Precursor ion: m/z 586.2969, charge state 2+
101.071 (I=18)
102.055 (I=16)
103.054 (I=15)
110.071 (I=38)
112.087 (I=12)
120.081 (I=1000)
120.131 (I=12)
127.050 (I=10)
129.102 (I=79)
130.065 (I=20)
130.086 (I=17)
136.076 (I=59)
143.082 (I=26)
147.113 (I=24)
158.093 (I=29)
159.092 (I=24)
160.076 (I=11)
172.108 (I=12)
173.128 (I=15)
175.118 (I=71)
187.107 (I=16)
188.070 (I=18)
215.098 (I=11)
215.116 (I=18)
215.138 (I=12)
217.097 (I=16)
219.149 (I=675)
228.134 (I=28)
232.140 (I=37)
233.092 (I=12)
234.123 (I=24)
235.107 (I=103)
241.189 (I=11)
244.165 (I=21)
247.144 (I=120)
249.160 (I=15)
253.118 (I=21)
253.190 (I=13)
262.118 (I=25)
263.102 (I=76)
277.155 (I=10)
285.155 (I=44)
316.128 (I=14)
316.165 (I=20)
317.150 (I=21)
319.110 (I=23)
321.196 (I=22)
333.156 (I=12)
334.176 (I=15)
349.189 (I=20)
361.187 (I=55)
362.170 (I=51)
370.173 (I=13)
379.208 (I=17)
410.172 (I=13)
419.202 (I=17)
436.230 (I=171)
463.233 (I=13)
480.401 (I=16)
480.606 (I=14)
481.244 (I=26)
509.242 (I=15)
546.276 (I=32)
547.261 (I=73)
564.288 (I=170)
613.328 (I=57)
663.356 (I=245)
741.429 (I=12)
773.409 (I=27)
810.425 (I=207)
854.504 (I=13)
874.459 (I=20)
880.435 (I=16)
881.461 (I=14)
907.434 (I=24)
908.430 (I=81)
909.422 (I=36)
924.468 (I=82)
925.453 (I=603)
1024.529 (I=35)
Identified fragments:
175.118 y1 +R
232.140 y2 +G
379.208 y3 +F
436.230 y4 +G
564.288 y5 +Q
663.356 y6 +V
810.425 y7 +F
925.453 y8 +N[Deamidated]
463.233 y8++
1024.529 y9 +V
247.144 b2 +FV
362.170 b3 +N[Deamidated]
509.242 b4 +F
158.093 y1-NH3
215.116 y2-NH3
419.202 y4-NH3
547.261 y5-NH3
908.430 y8-NH3
219.149 a2
334.176 a3
481.244 a4
228.134 VQ internal
235.107 N[Deamidated]F-CO internal
262.118 GFG internal
263.102 N[Deamidated]F internal
285.155 VQG internal
333.156 QGF internal
101.071 Q immonium
112.087 R-NH3 immonium
120.081 F immonium
Likeliest peptide: FVN[Deamidated]FVQGFGR
Reliability: 99%
Modifications: deamidation on N3; Calculated monoisotopic mass: 1170.5822 Da; Precursor error: -2.5 ppm; Share of listed intensity explained: 78%; Backbone bonds with an ion: 9 of 9; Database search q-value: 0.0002; Residues whose order the peaks leave open: none

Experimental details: Derived from Drosophila melanogaster. Protease: trypsin. The mass spectrometer used was Q Exactive, with HCD as the fragmentation method.